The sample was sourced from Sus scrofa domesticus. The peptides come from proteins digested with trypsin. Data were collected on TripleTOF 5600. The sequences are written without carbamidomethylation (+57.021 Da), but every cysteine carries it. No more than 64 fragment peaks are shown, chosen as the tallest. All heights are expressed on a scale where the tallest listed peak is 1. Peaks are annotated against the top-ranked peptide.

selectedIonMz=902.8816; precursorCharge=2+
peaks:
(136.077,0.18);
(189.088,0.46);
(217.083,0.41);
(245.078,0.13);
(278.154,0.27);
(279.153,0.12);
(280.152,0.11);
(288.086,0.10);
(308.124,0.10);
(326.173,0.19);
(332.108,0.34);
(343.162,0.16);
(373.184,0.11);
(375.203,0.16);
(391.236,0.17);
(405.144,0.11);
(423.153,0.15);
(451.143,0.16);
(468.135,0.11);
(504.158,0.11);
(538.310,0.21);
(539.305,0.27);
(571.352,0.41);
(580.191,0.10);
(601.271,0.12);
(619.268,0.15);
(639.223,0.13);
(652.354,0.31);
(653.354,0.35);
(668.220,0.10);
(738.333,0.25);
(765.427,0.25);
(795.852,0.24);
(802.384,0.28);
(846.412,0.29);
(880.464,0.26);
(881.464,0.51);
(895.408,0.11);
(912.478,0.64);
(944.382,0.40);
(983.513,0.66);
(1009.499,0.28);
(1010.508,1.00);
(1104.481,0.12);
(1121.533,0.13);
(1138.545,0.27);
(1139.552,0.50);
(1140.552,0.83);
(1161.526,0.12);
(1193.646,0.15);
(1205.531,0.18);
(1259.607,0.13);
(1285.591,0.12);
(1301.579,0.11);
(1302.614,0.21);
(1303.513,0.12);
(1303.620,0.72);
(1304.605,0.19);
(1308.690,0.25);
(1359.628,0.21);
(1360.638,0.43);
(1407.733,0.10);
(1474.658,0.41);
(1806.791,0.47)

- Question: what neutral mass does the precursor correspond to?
  The m/z less the proton mass (1.00728), all multiplied by 2, is 1803.749 Da.

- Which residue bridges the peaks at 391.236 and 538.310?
  Difference 147.074, in line with phenylalanine (F) (residue mass 147.068).

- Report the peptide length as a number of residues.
  15 residues in total.

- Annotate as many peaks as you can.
  278.154 = y2 +MK, 391.236 = y3 +L, 538.310 = y4 +F, 652.354 = y5 +N, 765.427 = y6 +I, 880.464 = y7 +D, 1009.499 = y8 +E, 1138.545 = y9 +E, 217.083 = b2 +SE, 332.108 = b3 +D, 504.158 = b5 +DG, 1121.533 = y9-NH3, 189.088 = a2, 343.162 = int. DIN, 375.203 = int. INF, 136.077 = Imm-Y

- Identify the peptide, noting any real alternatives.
  1. SEDDGYEEDINFLMK (confident, 99%)

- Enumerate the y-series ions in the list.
  y2, y3, y4, y5, y6, y7, y8 and y9.

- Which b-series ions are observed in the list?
  b2, b3 and b5.